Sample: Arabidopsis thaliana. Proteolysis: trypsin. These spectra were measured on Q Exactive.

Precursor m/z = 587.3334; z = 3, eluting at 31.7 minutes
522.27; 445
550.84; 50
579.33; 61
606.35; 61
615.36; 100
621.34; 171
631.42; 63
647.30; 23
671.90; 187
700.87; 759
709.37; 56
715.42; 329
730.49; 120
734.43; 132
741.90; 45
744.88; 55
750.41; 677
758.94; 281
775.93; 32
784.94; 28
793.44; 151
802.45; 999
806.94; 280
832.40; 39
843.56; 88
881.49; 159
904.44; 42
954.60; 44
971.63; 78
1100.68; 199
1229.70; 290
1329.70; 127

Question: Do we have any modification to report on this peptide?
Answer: No modifications to list.

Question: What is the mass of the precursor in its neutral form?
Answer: Taking the proton mass 1.00728 off the m/z and then multiplying by 3 gives 1758.978 Da.

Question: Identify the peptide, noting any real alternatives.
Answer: GVSSSLEEQLVKEVKK 99%

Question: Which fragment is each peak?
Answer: 550.84 is y9(2+), 606.35 is y10-18(2+), 615.36 is y10(2+), 631.42 is y5, 671.90 is y11(2+), 715.42 is y12(2+), 730.49 is y6, 758.94 is y13(2+), 793.44 is y14-18(2+), 802.45 is y14(2+), 843.56 is y7, 954.60 is y8-17, 971.63 is y8, 1100.68 is y9, 1229.70 is y10

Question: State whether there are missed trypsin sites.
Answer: 2 skipped, after K12 and K15.

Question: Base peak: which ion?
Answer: Ion y14(2+) is the peak at m/z 802.45: the last 14 residues (SSSLEEQLVKEVKK), charge 2+.

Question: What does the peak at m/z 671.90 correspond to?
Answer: It is y11(2+) at m/z 671.90: the last 11 residues (LEEQLVKEVKK), charge 2+.